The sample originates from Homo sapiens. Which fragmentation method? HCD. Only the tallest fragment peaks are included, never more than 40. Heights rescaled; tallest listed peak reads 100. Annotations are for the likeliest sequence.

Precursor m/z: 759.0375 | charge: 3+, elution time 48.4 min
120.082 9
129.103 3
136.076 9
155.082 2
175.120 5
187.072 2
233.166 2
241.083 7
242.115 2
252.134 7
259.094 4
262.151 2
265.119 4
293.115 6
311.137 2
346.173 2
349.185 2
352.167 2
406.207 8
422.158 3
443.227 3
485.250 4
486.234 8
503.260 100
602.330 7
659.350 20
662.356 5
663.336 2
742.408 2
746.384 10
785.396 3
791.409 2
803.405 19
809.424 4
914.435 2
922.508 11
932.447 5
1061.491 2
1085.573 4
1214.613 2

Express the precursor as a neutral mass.
2274.091 Da, the result of (m/z minus 1.00728) times 3.

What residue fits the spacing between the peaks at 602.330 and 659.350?
The peaks are 57.020 apart, matching glycine (G) with residue mass 57.021.

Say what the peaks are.
175.12 [y1 +R], 262.15 [y2 +S], 349.19 [y3 +S], 406.21 [y4 +G], 503.26 [y5 +P], 252.13 [y5^2], 602.33 [y6 +V], 659.35 [y7 +G], 746.38 [y8 +S], 803.41 [y9 +G], 932.45 [y10 +E], 1061.49 [y11 +E], 662.36 [b6], 809.42 [b7 +F], 922.51 [b8 +I], 1085.57 [b9 +Y], 1214.61 [b10 +E], 485.25 [y5-18], 486.23 [y5-17], 785.40 [y9-18], 914.44 [y10-18], 791.41 [b7-18], 155.08 [int(PG)], 187.07 [int(EG)], 241.08 [int(EE-18)], 242.12 [int(PGS)], 259.09 [int(EE)], 265.12 [int(YE-28)], 293.12 [int(YE)], 352.17 [int(GFF)], 422.16 [int(YEE)], 120.08 [immonium F], 136.08 [immonium Y]

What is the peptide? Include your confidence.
{"KSLEGFFIYEEEGSGVPGSSR": "99%"}

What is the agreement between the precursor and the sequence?
The deviation from the calculated m/z of 759.0341 is +4.5 ppm.

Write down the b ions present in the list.
b6, b7, b8, b9 and b10.

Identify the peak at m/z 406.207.
The peak at m/z 406.207 is y4: the last 4 residues (GSSR), charge 1+.

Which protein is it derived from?
Raftlin-2 (RFTN2, Q52LD8), residues 315 to 335.